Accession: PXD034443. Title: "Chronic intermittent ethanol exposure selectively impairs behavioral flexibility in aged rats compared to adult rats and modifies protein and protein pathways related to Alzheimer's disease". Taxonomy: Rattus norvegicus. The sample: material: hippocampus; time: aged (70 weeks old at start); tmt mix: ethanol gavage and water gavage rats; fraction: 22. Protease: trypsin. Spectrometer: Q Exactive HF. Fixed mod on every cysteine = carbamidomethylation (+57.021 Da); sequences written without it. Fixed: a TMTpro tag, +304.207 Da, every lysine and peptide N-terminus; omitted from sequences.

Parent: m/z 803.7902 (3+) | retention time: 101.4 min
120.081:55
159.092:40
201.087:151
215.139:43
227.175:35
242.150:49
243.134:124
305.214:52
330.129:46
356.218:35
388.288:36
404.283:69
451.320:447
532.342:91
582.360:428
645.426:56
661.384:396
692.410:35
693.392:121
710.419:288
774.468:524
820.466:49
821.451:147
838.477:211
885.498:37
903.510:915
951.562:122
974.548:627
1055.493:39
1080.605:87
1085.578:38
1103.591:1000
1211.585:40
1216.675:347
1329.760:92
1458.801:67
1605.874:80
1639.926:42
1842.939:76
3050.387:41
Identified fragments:
y1 +K	451.320
y2 +M	582.360
y3 +Q	710.419
y4 +Q	838.477
y5 +L	951.562
y6 +E	1080.605
b1 +V	404.283
b2 +Q	532.342
b3 +E	661.384
b4 +L	774.468
b5 +E	903.510
b6 +A	974.548
b7 +E	1103.591
b8 +L	1216.675
b9 +L	1329.760
b10 +E	1458.801
y3-H2O	692.410
y3-NH3	693.392
y4-H2O	820.466
y4-NH3	821.451
b5-H2O	885.498
b7-H2O	1085.578
int EA	201.087
int EL-CO	215.139
int LL	227.175
int LQ	242.150
int EL	243.134
int EAE	330.129
int ELL	356.218
cleaved tag	305.214
Putative peptide: VQELEAELLELQQMK - very high
Chemical formula: C94[13C]14H183N21[15N]4O33S
Bond coverage: 14 of 14
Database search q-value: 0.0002
Organism: Rattus norvegicus
Observed mass: 2408.349 Da
Order not fixed by the main ion series: none